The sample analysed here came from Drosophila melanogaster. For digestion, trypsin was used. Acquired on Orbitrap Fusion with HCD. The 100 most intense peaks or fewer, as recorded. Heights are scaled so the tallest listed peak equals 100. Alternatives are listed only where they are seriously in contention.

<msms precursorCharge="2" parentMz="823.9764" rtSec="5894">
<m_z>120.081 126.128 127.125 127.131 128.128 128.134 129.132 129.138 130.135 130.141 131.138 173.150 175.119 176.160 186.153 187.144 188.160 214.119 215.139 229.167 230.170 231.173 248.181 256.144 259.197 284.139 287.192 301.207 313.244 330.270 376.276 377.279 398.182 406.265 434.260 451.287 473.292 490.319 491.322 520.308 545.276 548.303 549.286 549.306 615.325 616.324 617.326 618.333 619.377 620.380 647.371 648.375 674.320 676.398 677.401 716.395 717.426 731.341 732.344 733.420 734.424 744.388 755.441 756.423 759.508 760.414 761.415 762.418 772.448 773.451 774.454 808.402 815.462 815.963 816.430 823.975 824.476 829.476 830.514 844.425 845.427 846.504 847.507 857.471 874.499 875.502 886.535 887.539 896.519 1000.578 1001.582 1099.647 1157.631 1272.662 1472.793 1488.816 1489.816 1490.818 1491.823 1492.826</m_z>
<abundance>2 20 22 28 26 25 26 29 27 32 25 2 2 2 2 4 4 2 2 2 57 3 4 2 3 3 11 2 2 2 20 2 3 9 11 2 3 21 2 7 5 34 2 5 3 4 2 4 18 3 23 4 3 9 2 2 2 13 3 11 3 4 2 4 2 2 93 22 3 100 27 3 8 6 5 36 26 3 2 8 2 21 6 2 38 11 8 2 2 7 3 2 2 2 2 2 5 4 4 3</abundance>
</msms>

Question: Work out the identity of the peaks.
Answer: 376.276 is y1; 490.319 is y2; 676.398 is y3; 773.451 is y4; 886.535 is y5; 1000.578 is y6; 1099.647 is y7; 287.192 is b1; 434.260 is b2; 548.303 is b3; 647.371 is b4; 761.415 is b5; 874.499 is b6; 1157.631 is b8; 473.292 is y2-NH3; 755.441 is y4-H2O; 756.423 is y4-NH3; 744.388 is b5-NH3; 857.471 is b6-NH3; 259.197 is a1; 406.265 is a2; 520.308 is a3; 619.377 is a4; 733.420 is a5; 846.504 is a6; 815.462 is parent-NH3++; 823.975 is parent++; 214.119 is int(NV); 256.144 is int(PW-CO); 284.139 is int(PW); 398.182 is int(PWN); 120.081 is Imm-F; 230.170 is intact tag; 126.128 is reporter; 127.125 is reporter; 127.131 is reporter; 128.128 is reporter; 128.134 is reporter; 129.132 is reporter; 129.138 is reporter; 130.135 is reporter; 130.141 is reporter; 131.138 is reporter; 231.173 is intact tag isotope; 377.279 is y1 isotope; 491.322 is y2 isotope; 549.306 is b3 isotope; 620.380 is a4 isotope; 648.375 is b4 isotope; 677.401 is y3 isotope; 734.424 is a5 isotope; 762.418 is b5 isotope; 774.454 is y4 isotope; 815.963 is parent-NH3++ isotope; 824.476 is parent++ isotope; 847.507 is a6 isotope; 875.502 is b6 isotope; 887.539 is y5 isotope; 1001.582 is y6 isotope

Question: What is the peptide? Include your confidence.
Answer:
* [TMT6plex]-GFNVNIPWNK[TMT6plex], probability 99%

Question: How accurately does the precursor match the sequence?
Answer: Expected m/z 823.9746; deviation +2.2 ppm.